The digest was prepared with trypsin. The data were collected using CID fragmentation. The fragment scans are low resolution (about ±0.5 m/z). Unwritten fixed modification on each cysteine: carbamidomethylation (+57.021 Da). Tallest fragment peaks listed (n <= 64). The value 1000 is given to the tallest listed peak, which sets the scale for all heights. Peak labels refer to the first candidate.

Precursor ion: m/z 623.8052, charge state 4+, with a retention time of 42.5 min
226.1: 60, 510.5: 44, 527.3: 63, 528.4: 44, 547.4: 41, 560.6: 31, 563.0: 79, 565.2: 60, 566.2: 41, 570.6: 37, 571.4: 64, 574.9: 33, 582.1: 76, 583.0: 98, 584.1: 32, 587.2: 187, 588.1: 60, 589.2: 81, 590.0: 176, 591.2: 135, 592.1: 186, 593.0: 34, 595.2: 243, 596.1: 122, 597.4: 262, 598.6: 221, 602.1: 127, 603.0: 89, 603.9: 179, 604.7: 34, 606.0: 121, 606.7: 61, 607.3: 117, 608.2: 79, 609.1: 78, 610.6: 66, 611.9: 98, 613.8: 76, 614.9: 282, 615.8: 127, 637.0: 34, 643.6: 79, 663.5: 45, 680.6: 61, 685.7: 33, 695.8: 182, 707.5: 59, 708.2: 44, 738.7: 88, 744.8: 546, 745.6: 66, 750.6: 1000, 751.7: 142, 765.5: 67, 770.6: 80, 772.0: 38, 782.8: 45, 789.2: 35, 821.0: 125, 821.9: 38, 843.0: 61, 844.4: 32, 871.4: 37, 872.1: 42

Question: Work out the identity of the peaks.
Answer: 226.1 [b2-H2O] | 565.2 [y4] | 606.0 [b11-H2O++] | 614.9 [b11++] | 750.6 [y19+++] | 770.6 [y13++] | 821.0 [y14++]

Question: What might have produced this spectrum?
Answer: DKPICHTTGAFLRDEADFRDK
P(correct): 0.99

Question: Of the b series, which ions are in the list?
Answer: b11.

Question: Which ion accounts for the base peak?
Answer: It is y19+++ at m/z 750.6: the last 19 residues (PICHTTGAFLRDEADFRDK), charge 3+.